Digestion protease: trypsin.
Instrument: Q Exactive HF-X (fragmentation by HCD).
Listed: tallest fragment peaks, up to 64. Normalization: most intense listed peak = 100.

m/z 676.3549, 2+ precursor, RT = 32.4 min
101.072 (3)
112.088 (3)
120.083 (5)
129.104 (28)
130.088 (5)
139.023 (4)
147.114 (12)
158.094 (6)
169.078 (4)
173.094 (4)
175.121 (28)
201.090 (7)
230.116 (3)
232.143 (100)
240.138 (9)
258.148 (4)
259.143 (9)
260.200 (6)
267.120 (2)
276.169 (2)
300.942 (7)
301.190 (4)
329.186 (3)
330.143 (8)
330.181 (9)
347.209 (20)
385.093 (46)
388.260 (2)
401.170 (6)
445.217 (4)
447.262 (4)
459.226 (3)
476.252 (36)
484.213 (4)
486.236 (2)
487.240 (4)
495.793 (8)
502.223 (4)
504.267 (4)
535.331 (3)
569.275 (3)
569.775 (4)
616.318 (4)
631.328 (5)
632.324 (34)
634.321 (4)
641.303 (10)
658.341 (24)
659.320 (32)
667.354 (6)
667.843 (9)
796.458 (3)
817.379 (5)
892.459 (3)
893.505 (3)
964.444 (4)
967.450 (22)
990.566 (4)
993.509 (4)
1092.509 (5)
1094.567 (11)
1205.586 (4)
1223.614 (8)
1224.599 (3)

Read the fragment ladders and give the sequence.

Precursor m/z = 676.3549, charge = 2+, neutral mass = 1350.695 Da.

y series, C-terminal end first, starting from the mass of water plus a proton (19.018):
y1 147.114: +128.096 = K
y2 260.200: +113.086 = L/I
y3 388.260: +128.060 = Q
y4 535.331: +147.071 = F
y? 892.459: +357.128 = a stretch of undetermined residues
y? 993.509: +101.050 = T
y? 1094.567: +101.058 = T
y? 1223.614: +129.047 = E
From the last y ion up to MH+: 128.09 = K

The b ions, taken from the N-terminus, build up from a proton (1.007):
b2 258.148: +257.141 = maybe E + K, or R + T; order not shown
b? 817.379: +559.231 = a stretch of undetermined residues
b? 964.444: +147.065 = F
b? 1092.509: +128.065 = Q
b? 1205.586: +113.077 = L/I
Delta mass, final b ion to full peptide (MH+ minus water): 128.11 = K

What the steps support is KETT<gap 357.128>FQLK; they leave the rest open. L stands for leucine or isoleucine, which have the same mass.

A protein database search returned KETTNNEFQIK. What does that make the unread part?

357.128 = NNE (calculated 357.128)
The peptide's calculated mass is 1350.678 Da.

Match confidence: 99%
Peaks accounted for:
101.072	imm Q
120.083	imm F
129.104	y(1)-18
130.088	y(1)-17
147.114	y(1)
240.138	b(2)-18
258.148	b(2)
260.200	y(2)
388.260	y(3)
535.331	y(4)
667.354	prec-18^2+
667.843	prec-17^2+
817.379	b(7)
892.459	y(7)
964.444	b(8)
993.509	y(8)
1092.509	b(9)
1094.567	y(9)
1205.586	b(10)
1223.614	y(10)